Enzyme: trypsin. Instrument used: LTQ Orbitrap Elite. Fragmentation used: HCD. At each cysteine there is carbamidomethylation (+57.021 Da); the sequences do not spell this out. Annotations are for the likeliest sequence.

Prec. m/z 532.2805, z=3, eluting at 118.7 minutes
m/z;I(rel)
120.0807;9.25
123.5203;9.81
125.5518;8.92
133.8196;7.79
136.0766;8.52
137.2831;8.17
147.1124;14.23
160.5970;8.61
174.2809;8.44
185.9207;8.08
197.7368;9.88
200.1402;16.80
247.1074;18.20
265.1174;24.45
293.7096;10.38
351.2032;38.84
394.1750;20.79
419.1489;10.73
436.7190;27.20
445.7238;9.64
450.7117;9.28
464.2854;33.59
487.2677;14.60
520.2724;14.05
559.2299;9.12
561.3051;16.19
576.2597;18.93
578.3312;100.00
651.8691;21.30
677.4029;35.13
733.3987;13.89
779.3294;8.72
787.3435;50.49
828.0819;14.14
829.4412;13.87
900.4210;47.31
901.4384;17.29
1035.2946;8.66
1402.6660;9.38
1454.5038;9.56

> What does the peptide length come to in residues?
12 amino acid residues.

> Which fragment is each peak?
y5 (578.3312), b5-H2O (787.3435), b6-H2O (900.4210), y3 (351.2032), y6 (677.4029), y4 (464.2854), a2 (265.1174), y10²⁺ (651.8691), b5-H2O²⁺ (394.1750), y5-NH3 (561.3051), y1 (147.1124), y11²⁺ (733.3987), b6-H2O²⁺ (450.7117), Imm-F (120.0807), b4-H2O (559.2299), Imm-Y (136.0766)

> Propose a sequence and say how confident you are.
EYFHK[Succinyl]LVNIGFK
Probability: 99%

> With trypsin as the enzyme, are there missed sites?
There are none.